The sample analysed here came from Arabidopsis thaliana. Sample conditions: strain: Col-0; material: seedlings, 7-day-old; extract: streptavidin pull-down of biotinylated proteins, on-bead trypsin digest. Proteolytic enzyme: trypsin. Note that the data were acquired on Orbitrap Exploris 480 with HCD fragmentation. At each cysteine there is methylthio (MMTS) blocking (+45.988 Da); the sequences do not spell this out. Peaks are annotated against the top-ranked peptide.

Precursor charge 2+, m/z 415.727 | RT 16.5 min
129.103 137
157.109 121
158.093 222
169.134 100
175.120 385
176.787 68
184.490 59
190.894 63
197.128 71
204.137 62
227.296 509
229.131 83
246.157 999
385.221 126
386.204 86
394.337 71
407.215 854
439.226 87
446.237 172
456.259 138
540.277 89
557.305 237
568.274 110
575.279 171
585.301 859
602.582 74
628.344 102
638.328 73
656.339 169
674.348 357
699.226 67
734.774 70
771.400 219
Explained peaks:
- 175.120: y1+ +R
- 246.157: y2+ +A
- 446.237: y4+ +AE
- 575.279: y5+ +E
- 674.348: y6+ +V
- 385.221: b3+ +RVE
- 456.259: b4+ +A
- 585.301: b5+ +E
- 656.339: b6+ +A
- 157.109: y1-H2O+
- 158.093: y1-NH3+
- 229.131: y2-NH3+
- 568.274: b5-NH3+
- 638.328: b6-H2O+
- 557.305: a5+
- 628.344: a6+
- 407.215: parent-NH3++
Peptide: RVEAEAR (prob. 99%)
Mods: none
Molecular formula: C33H59N13O12
Monoisotopic mass: 829.4406 Da
Bond coverage: 6 of 6
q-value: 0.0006